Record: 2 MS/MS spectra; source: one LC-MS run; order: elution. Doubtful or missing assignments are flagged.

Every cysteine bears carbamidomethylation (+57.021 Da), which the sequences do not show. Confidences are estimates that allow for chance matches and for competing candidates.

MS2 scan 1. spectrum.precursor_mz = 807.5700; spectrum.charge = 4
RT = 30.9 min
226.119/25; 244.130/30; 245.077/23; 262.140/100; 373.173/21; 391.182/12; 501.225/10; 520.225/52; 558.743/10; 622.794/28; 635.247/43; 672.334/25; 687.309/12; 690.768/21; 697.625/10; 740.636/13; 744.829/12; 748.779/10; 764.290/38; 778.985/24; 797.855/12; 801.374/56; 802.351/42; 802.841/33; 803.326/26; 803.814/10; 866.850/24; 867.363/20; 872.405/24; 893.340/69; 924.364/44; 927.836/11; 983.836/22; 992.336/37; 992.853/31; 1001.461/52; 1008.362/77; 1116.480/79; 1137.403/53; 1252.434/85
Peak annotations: 244.130 = y2-H2O; 245.077 = int(ED); 262.140 = y2; 373.173 = y3-H2O; 391.182 = y3; 501.225 = b8(2+); 520.225 = y4; 558.743 = b9(2+); 622.794 = b10(2+); 635.247 = y5; 672.334 = b5; 687.309 = b11(2+); 690.768 = y11(2+); 697.625 = b17(3+); 740.636 = b18(3+); 744.829 = b12(2+); 764.290 = y6; 778.985 = b19(3+); 801.374 = b6; 802.351 = b13(2+); 803.326 = prec-NH3(4+); 866.850 = b14(2+); 872.405 = b7; 893.340 = y7; 924.364 = b15(2+); 927.836 = y15(2+); 983.836 = y16-NH3(2+); 992.336 = y16(2+); 1001.461 = b8; 1008.362 = y8; 1116.480 = b9; 1137.403 = y9; 1252.434 = y10
Peptide candidates:
1. RKEEEEAEDKEDDEDKDEDEEDEEDK (0.99)
Mods: none
Chemical formula: C125H191N33O67
Matched intensity: 89%

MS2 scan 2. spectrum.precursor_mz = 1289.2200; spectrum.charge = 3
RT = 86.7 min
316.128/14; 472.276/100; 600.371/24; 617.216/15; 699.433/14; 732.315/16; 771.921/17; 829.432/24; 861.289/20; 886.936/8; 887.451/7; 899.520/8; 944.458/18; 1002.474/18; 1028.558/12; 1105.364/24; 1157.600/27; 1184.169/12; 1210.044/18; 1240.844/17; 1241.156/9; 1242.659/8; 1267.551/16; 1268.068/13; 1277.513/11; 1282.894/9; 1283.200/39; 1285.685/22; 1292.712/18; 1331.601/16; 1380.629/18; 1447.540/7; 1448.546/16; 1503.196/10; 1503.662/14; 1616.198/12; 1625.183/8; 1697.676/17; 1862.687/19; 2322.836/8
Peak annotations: 316.128 = b2; 472.276 = y4; 600.371 = y5; 617.216 = b5; 699.433 = y6; 771.921 = y13(2+); 829.432 = y14(2+); 861.289 = b7; 886.936 = y15(2+); 899.520 = y8; 944.458 = y16(2+); 1028.558 = y9; 1105.364 = b9; 1157.600 = y10; 1184.169 = y30(3+); 1210.044 = y20(2+); 1267.551 = y21(2+); 1283.200 = prec-H2O(3+); 1285.685 = y11; 1331.601 = y22(2+); 1447.540 = b12; 1503.196 = y25(2+); 1616.198 = y27-H2O(2+); 1625.183 = y27(2+); 1697.676 = b28(2+)
Peptide candidates:
1. WEGEDEDEDVKDN(+0.98)WDDDDDEKKEEAEVKPEVK (0.80)
2. WEGEDEDEDVKDNWDDDDDEKKEEAEVKPEVK isolated at M+1 (0.20)

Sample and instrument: Sample from Homo sapiens. Conditions of this sample: strain: OVISE; material: cultured cells; genotype: ARID1A mutant with tet-inducible wild-type ARID1A; treatment: doxycycline (ARID1A induction); dose: 1 µg/ml; time: 96 h; medium: RPMI 1640 with 10% fetal calf serum. Proteolysis: trypsin. How were the ions fragmented? By HCD.